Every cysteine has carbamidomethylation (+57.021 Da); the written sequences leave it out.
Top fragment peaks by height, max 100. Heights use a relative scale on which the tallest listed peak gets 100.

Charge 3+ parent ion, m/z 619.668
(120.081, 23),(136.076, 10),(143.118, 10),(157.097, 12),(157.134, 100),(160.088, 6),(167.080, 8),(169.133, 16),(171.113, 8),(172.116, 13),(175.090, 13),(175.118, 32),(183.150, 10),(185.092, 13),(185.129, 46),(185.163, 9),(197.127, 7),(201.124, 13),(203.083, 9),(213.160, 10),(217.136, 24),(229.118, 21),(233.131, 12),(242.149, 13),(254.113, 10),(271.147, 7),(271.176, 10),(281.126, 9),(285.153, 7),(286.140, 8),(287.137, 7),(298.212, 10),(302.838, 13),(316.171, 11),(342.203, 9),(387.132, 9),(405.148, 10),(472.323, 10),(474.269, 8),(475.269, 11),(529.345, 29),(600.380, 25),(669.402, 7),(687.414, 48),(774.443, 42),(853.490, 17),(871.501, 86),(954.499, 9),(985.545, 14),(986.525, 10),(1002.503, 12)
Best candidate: AIMASDLGLNPSSAGAIIR (prob. 99%)
Chemical formula: C79H137N23O26S | Backbone bonds with an ion: 10 of 18 | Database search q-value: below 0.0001 | Protein's organism: Proteus mirabilis | Neutral mass: 1855.982 Da | Residues the ladder does not order: A1-I2, A4-L9, A16-I18
Fragment matches: LG-CO internal at 143.118, PS-CO internal at 157.097, a2 at 157.134, PS-H2O internal at 167.080, LG internal at 171.113, MA-CO internal at 175.090, y1 at 175.118, PS internal at 185.092, b2 at 185.129, DL-CO internal at 201.124, MA internal at 203.083, DL internal at 229.118, GAI internal at 242.149, y2-NH3 at 271.176, GLN internal at 285.153, DLG internal at 286.140, SAGA internal at 287.137, AII internal at 298.212, b3 at 316.171, y4 at 472.323, y5 at 529.345, y6 at 600.380, y7-H2O at 669.402, y7 at 687.414, y8 at 774.443, y9-H2O at 853.490, y9 at 871.501, y10 at 985.545

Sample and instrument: Species listed for the study: Candida albicans and Proteus mirabilis HI4320. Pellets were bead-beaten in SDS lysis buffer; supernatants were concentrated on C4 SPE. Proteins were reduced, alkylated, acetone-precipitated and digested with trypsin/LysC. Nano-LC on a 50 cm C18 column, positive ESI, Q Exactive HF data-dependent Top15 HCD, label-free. Sample details: strain: HI4320; medium: KBM cell culture medium; treatment: none (unconditioned medium); time: 5 h. Proteolysis: trypsin. Mass spectrometer: Q Exactive HF.